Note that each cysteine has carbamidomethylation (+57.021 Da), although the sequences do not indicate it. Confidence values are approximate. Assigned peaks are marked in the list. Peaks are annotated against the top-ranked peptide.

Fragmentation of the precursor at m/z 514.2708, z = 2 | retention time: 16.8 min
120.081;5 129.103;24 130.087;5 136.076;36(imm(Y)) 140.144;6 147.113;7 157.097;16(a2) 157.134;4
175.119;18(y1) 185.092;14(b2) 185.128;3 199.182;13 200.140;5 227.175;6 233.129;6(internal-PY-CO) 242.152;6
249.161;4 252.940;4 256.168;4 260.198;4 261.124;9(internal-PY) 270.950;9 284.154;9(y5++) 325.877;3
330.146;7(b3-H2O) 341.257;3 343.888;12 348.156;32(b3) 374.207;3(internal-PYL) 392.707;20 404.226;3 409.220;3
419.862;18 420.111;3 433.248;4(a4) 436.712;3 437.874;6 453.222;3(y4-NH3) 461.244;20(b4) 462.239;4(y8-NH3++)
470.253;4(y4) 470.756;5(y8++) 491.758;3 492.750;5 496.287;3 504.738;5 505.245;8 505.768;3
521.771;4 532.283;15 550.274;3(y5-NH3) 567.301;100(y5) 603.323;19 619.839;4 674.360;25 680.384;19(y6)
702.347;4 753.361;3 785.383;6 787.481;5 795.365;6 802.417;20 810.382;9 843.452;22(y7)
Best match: SPYLPSAHR
Match probability: 99%
Mods: none
Elemental formula: C46H70N14O13
Monoisotopic mass: 1026.5247 Da
Mass error: +2.3 ppm
Bond coverage: 6 of 8
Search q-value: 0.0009
Order not shown by the fragments: S6-H8

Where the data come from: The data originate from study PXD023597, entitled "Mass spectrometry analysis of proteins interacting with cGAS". Organism: Homo sapiens. Sample conditions: strain: HEK293A; material: cell lysate immunoprecipitate; extract: S-protein agarose pull-down, SDS-PAGE gel slices, trypsin digest. The proteins had been digested by trypsin. Measured on LTQ Orbitrap Elite (HCD).